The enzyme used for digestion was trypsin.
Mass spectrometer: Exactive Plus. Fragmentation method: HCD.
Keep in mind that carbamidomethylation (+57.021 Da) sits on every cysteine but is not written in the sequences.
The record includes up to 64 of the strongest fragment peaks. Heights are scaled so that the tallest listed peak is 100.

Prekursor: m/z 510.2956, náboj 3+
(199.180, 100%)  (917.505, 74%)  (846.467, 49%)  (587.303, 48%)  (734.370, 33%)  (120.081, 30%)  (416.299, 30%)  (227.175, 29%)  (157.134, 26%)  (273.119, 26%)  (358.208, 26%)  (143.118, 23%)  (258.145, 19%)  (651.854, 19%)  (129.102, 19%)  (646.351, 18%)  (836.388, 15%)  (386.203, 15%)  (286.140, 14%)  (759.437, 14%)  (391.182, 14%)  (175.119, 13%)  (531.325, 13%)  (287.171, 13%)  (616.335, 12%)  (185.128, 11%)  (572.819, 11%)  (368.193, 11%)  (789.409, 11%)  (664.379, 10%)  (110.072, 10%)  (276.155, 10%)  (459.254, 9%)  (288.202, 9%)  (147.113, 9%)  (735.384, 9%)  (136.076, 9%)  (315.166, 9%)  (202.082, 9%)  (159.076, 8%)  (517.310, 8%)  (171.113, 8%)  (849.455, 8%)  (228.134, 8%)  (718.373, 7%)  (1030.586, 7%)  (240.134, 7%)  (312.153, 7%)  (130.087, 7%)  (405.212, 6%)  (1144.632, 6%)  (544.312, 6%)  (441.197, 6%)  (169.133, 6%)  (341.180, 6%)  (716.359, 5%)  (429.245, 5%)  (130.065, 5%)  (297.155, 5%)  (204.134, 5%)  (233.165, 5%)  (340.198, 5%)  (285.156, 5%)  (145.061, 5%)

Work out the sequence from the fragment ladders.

The neutral mass is 1527.865 Da for the 3+ precursor at m/z 510.2956.

y series, reading in from the C-terminus, initial value water plus a proton (19.018):
y1 147.113: +128.095 = K
y3 416.299: +269.186 = a gap (could be L/I + R, in either order)
y4 531.325: +115.026 = D
y5 646.351: +115.026 = D
y6 759.437: +113.086 = L/I
y7 846.467: +87.030 = S
y8 917.505: +71.038 = A
y9 1030.586: +113.081 = L/I
y? 1144.632: +114.046 = maybe N, or G + G
Difference between MH+ and the last y ion: 384.24 = an unassigned stretch

Combined: {384.24}{114.046}LASLDD{269.186}K. These steps give only the mass of each gap. L = Leu or Ile.

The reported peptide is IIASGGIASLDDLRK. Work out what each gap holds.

- IIAS: calculated 384.237, observed 384.24
- GG: calculated 114.043, observed 114.046
- LR: calculated 269.185, observed 269.186
Whole peptide: calculated 1527.862 Da, measured 1527.865.

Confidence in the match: 0.99
Peak assignments: y1-H2O 129.102 | y1-NH3 130.087 | int(GI-CO) 143.118 | int(SG) 145.061 | y1 147.113 | int(IA-CO) 157.134 | int(AS) 159.076 | int(GI) 171.113 | int(IA) 185.128 | a2 199.180 | int(SGG) 202.082 | b2 227.175 | int(GGI) 228.134 | int(ASGG) 273.119 | y5-NH3^2+ 315.166 | y3 416.299 | y8^2+ 459.254 | y4 531.325 | y10^2+ 544.312 | y11^2+ 572.819 | y12^2+ 616.335 | y5 646.351 | y13^2+ 651.854 | y6 759.437 | y7 846.467 | y8 917.505 | y9 1030.586 | y11 1144.632